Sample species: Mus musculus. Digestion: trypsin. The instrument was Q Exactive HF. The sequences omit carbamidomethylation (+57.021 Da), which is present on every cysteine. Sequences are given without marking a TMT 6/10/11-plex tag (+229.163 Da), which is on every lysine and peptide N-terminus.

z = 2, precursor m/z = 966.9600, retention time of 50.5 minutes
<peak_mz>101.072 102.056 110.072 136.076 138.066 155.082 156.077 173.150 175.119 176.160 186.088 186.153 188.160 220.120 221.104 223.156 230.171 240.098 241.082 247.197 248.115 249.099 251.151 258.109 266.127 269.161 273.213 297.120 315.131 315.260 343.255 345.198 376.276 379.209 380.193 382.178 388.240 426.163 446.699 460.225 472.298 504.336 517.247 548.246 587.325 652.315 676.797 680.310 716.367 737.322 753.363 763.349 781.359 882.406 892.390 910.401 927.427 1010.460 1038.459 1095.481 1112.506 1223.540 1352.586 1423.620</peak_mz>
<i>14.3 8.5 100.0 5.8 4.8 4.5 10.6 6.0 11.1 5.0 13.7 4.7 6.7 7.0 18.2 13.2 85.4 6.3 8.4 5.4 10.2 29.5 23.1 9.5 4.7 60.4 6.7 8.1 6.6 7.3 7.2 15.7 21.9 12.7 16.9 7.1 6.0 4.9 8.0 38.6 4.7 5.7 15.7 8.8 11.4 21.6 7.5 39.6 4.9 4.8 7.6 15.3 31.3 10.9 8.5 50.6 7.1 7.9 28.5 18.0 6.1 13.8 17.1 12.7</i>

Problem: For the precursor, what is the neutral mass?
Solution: Multiplying (m/z − 1.00728) by 2 gives a neutral mass of 1931.905 Da.

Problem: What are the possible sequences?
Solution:
- DDGYTEQGQEALQHL 99%

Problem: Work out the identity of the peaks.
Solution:
imm(Q)	101.072
imm(E)	102.056
imm(H)	110.072
imm(Y)	136.076
internal QG	186.088
whole tag	230.171
internal EQ-H2O	240.098
y2-H2O+	251.151
internal EQ	258.109
internal QH	266.127
y2+	269.161
internal EQG-H2O	297.120
internal EQG	315.131
b1+	345.198
y3-H2O+	379.209
y3-NH3+	380.193
b2+	460.225
b3+	517.247
a4+	652.315
b4+	680.310
a5+	753.363
b5-H2O+	763.349
b5+	781.359
a6+	882.406
b6-H2O+	892.390
b6+	910.401
a7+	1010.460
b7+	1038.459
b8+	1095.481
b9+	1223.540
b10+	1352.586
b11+	1423.620

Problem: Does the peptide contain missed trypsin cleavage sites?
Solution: No site was missed.